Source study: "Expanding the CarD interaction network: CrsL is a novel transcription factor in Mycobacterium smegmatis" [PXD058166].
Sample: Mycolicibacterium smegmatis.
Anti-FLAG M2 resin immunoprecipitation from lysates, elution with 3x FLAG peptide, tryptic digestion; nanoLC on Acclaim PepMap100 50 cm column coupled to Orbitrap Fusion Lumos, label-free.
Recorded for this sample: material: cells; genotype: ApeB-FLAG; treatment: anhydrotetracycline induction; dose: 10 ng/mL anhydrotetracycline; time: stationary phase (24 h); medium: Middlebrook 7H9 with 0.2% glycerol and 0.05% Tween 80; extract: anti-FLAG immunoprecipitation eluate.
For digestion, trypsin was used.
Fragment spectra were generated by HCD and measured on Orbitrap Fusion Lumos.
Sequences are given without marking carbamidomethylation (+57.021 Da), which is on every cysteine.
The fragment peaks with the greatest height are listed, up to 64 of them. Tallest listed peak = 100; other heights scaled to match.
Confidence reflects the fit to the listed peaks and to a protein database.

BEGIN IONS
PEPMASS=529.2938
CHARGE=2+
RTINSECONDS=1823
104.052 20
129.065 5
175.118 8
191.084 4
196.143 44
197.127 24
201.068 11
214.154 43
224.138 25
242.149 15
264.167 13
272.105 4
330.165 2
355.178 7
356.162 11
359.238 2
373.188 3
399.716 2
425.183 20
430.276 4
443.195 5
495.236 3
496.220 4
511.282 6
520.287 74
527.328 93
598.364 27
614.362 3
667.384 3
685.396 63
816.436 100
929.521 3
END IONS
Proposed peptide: QIMSAPALAR (prob. 99%)
PTMs: none; Elemental formula: C45H80N14O13S; Theoretical neutral mass: 1056.5750 Da; Error: -1.8 ppm; Backbone bonds with an ion: 8 of 9; Organism: Mycolicibacterium smegmatis
Matched peaks:
imm. M 104.052
y1 175.118
a2 214.154
b2-H2O 224.138
b2 242.149
y5²⁺ 264.167
b3-H2O 355.178
b3-NH3 356.162
y3 359.238
b3 373.188
y8-H2O²⁺ 399.716
y4 430.276
b4-NH3 443.195
p-H2O²⁺ 520.287
y5 527.328
y6 598.364
y7-H2O 667.384
y7 685.396
y8 816.436
y9 929.521